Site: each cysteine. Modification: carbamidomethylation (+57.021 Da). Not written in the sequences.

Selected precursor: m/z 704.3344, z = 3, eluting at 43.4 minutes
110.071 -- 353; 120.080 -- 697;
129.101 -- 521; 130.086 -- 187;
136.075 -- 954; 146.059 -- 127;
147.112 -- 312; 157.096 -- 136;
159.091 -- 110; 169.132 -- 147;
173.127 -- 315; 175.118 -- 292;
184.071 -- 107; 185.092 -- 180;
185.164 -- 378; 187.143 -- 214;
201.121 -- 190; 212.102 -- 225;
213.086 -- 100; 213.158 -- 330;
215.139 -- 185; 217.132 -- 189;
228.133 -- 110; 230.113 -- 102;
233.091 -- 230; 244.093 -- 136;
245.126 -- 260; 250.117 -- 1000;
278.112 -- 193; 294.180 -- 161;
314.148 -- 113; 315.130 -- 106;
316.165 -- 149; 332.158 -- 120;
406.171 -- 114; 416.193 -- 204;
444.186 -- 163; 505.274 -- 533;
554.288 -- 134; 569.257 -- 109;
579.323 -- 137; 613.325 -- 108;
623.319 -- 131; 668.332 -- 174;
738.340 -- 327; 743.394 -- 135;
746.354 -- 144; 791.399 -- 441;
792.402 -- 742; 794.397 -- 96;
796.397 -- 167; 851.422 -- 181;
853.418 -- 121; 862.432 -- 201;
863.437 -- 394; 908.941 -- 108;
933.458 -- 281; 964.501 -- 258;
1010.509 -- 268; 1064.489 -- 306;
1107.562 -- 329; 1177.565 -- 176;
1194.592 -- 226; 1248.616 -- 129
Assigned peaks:
m/z 147.112: y1
m/z 294.180: y2
m/z 505.274: y4
m/z 668.332: y5
m/z 796.397: y6
m/z 933.458: y7
m/z 1064.489: y8
m/z 1177.565: y9
m/z 1248.616: y10
m/z 746.354: y12(2+)
m/z 853.418: y14(2+)
m/z 278.112: b2
m/z 406.171: b3
m/z 129.101: y1-18
m/z 130.086: y1-17
m/z 908.941: y15-17(2+)
m/z 250.117: a2
m/z 315.130: NEA internal
m/z 316.165: AIM internal
m/z 110.071: imm H
m/z 120.080: imm F
m/z 136.075: imm Y
Candidate sequences:
* NYQTLNEAIMHQYPNFK [99%]
Precursor mass error: -6.1 ppm
Share of listed intensity explained: 44%
Protein: Serine protease FAM111B (FAM111B, Q6SJ93)
Residues: 390-406
Measured neutral mass: 2109.981 Da

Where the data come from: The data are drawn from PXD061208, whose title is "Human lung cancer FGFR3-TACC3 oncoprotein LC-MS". Sampled organism(s): Homo sapiens. Conditions of this sample: strain: A549; material: cell lysate immunoprecipitate; extract: anti-FLAG immunoprecipitation. The proteins had been digested by trypsin. Tandem mass spectra were obtained on Orbitrap Exploris 480 by means of HCD fragmentation.